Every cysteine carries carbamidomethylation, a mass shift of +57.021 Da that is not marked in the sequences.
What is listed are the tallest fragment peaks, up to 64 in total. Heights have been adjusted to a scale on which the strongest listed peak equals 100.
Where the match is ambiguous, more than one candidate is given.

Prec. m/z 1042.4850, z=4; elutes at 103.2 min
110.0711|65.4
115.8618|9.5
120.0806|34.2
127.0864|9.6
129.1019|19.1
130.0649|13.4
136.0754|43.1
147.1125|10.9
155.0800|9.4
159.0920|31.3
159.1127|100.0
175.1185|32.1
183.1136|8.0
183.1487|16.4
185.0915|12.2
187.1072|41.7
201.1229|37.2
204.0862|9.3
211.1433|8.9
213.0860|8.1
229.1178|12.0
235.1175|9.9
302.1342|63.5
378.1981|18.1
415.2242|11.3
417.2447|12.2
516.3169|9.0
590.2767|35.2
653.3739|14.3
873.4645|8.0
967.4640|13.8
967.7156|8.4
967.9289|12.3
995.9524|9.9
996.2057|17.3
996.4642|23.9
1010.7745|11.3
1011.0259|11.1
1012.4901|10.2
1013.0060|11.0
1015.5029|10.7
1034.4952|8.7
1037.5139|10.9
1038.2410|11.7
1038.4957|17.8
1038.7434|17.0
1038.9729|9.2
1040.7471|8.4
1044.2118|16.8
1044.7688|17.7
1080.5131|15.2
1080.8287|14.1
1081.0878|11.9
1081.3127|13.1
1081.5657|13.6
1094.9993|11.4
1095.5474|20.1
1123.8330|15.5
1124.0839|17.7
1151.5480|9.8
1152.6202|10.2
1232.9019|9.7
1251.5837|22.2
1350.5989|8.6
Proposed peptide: unidentified

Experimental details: The material is from Homo sapiens. The proteins underwent trypsin digestion. The spectra come from Q Exactive, and fragmentation was by HCD.